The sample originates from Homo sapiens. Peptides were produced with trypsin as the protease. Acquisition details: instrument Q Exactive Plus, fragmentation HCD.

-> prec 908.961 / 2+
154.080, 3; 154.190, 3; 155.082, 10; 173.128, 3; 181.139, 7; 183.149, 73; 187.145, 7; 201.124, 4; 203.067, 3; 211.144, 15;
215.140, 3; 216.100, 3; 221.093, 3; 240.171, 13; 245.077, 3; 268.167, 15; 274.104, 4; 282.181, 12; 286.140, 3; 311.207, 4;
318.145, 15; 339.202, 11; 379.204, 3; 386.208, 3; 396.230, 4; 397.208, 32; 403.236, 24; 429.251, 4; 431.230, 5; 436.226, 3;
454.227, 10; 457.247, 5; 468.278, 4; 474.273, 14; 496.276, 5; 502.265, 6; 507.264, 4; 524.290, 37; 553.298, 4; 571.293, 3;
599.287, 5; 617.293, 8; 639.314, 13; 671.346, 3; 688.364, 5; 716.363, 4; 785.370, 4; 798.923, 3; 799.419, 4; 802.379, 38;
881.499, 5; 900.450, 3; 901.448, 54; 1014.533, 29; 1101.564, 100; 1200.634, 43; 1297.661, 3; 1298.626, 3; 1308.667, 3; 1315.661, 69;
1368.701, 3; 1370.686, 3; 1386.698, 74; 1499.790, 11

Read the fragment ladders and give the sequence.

The precursor ion (m/z 908.961, charge 2+) has a neutral mass of 1815.907 Da.

y fragments, read from the C-terminus, starting with one water and one proton (19.018):
y1 181.139: +162.121 = R(+6.02)
y3 396.230: +215.091 = maybe N + T, or Q + S; order not shown
y4 524.290: +128.060 = Q
y5 639.314: +115.024 = D
y6 802.379: +163.065 = Y
y7 901.448: +99.069 = V
y8 1014.533: +113.085 = L/I
y9 1101.564: +87.031 = S
y10 1200.634: +99.070 = V
y11 1315.661: +115.027 = D
y12 1386.698: +71.037 = A
y13 1499.790: +113.092 = L/I
Last y ion to MH+: 317.12 = maybe M + W; order not shown

Start at 1.007 (a proton) and follow the b series from the N-terminus:
b2 221.093: +220.086 = maybe G + Y; order not shown
b3 318.145: +97.052 = P
b4 431.230: +113.085 = L/I
b5 502.265: +71.035 = A
b6 617.293: +115.028 = D
b7 716.363: +99.070 = V

Result: (220.086 Da)PLADVSLVYDQ(215.091 Da)R[Label:13C(6)], incomplete where a mass is shown. Mass does not tell L from I, so L stands for either.

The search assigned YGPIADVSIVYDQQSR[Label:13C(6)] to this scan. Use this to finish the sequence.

220.086 Da is YG, whose residues add up to 220.085.
215.091 Da is QS, whose residues add up to 215.091.
Whole peptide: calculated 1815.910 Da, measured 1815.907.

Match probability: 99%
Labelled peaks:
m/z 155.082: GP internal
m/z 173.128: SI-28 internal
m/z 181.139: y1
m/z 183.149: PI-28 internal
m/z 201.124: SI internal
m/z 211.144: PI internal
m/z 216.100: QS internal
m/z 221.093: b2
m/z 268.167: GPI internal
m/z 282.181: PIA internal
m/z 286.140: ADV internal
m/z 318.145: b3
m/z 339.202: GPIA internal
m/z 379.204: y3-17
m/z 396.230: y3
m/z 397.208: PIAD internal
m/z 403.236: a4
m/z 431.230: b4
m/z 474.273: a5
m/z 496.276: PIADV internal
m/z 502.265: b5
m/z 507.264: y4-17
m/z 524.290: y4
m/z 599.287: b6-18
m/z 617.293: b6
m/z 639.314: y5
m/z 688.364: a7
m/z 716.363: b7
m/z 798.923: y14^2
m/z 799.419: y14^2 13C
m/z 802.379: y6
m/z 900.450: precursor-17^2
m/z 901.448: y7
m/z 1014.533: y8
m/z 1101.564: y9
m/z 1200.634: y10
m/z 1297.661: y11-18
m/z 1298.626: y11-17
m/z 1315.661: y11
m/z 1386.698: y12
m/z 1499.790: y13